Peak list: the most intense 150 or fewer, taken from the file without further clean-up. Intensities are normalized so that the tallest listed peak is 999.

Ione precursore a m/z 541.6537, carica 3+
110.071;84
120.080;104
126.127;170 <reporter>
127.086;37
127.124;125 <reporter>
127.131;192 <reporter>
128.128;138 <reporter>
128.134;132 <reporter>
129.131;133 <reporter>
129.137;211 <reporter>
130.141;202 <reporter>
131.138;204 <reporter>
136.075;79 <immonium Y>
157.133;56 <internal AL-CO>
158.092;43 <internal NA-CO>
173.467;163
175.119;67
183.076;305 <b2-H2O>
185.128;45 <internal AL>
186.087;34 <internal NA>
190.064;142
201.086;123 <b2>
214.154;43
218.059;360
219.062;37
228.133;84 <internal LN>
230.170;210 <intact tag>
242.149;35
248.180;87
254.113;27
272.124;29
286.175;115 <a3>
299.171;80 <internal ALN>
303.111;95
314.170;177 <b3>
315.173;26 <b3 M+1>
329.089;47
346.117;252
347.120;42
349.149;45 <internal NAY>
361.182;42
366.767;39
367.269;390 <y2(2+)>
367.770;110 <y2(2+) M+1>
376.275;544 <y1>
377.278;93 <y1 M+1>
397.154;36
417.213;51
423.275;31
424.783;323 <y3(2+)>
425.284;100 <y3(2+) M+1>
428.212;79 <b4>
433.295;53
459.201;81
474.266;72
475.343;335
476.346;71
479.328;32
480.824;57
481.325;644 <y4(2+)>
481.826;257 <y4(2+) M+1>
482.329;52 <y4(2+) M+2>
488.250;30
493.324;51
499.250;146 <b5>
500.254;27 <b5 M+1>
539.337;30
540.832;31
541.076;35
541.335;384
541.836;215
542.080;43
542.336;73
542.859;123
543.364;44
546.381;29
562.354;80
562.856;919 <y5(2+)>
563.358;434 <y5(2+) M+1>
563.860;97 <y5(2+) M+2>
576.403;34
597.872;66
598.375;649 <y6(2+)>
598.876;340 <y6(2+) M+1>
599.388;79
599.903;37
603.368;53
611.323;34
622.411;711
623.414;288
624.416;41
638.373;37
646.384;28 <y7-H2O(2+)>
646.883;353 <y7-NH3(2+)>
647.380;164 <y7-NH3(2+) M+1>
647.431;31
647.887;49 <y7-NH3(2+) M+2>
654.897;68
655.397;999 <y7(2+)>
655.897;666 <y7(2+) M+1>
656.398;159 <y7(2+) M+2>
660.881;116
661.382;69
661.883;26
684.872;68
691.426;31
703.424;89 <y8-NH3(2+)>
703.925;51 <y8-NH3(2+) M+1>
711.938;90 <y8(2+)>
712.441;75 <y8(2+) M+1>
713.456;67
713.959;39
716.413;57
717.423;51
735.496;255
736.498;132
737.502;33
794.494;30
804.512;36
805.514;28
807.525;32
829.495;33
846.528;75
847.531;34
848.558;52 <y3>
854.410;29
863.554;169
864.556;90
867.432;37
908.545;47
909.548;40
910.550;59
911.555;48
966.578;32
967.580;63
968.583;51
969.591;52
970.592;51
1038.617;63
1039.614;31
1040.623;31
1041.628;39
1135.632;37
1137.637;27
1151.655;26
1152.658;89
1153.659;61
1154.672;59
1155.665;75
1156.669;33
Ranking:
1. [Acetyl]-SALNAYIDK[TMT6plex]K[TMT6plex] - very strong
Mods: acetylation on the N-terminus, a TMT 6/10/11-plex tag on K9 and a TMT 6/10/11-plex tag on K10
Explained intensity: 58%
Bonds covered: 8 of 9
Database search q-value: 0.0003
Measured neutral mass: 1621.939 Da
Order not fixed by the main ion series: S1-A2

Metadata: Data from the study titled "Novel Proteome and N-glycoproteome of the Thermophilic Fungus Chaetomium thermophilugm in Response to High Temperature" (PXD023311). Sample organism: Thermochaetoides thermophila. Sample details: strain: CGMCC 3.17990; material: mycelium; medium: CCM medium; time: 3 days growth; temperature: 30, 50 and 55 °C mixed in one TMT set; fraction: 8. The protease used was trypsin. Acquisition details: instrument Q Exactive Plus, fragmentation HCD.